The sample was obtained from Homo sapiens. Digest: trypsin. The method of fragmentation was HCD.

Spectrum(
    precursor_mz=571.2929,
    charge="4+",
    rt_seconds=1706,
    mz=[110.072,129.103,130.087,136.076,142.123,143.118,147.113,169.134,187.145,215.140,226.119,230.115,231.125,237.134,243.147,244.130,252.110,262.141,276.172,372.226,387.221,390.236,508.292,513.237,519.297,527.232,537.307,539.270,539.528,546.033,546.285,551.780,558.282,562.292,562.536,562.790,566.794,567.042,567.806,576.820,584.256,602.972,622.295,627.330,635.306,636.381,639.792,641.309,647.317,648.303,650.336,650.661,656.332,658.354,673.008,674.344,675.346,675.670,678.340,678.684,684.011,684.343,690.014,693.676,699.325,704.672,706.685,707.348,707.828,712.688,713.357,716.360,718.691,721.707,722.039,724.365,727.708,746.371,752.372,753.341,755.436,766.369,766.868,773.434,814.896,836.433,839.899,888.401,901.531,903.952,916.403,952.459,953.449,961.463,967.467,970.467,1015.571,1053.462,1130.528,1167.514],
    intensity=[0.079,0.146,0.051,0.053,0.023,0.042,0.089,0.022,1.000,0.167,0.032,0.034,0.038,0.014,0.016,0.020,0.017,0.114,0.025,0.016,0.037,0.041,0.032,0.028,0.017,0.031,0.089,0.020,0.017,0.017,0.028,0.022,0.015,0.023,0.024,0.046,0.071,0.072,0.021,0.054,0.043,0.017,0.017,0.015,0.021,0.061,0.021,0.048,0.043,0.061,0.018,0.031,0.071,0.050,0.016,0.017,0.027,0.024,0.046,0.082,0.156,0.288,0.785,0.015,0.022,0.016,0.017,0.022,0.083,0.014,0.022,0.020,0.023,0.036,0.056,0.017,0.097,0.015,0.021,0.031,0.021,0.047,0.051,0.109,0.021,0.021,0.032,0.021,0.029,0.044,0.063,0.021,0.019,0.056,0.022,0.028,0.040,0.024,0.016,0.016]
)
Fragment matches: 147.113 y1, 262.141 y2, 390.236 y3, 537.307 y4, 636.381 y5, 773.434 y6, 387.221 y6²⁺, 901.531 y7, 1015.571 y8, 508.292 y8²⁺, 576.820 y9²⁺, 658.354 y10²⁺, 656.332 y15³⁺, 690.014 y16³⁺, 727.708 y17³⁺, 546.033 y17⁴⁺, 215.140 b2, 836.433 b7, 967.467 b8, 1130.528 b9, 674.344 b16³⁺, 712.688 b17³⁺, 129.103 y1-H2O, 130.087 y1-NH3, 244.130 y2-H2O, 372.226 y3-H2O, 519.297 y4-H2O, 746.371 b12-H2O²⁺, 814.896 b13-H2O²⁺, 187.145 a2, 566.794 precursor-H2O⁴⁺, 567.042 precursor-NH3⁴⁺, 237.134 HV internal, 243.147 NK internal, 252.110 HN internal, 276.172 FK internal, 110.072 imm(H), 136.076 imm(Y), 546.285 y17⁴⁺ M+1
Sequence: TLTYRNSMYHNKHVFKDK (confidence 0.99)
Formula: C102H156N30O28S
Precursor mass error: -0.0 ppm
Intensity explained: 62%
From protein: Protein arginine N-methyltransferase 8 (PRMT8, Q9NR22)
Observed mass: 2281.142 Da
Residues whose order the peaks leave open: Y4-S7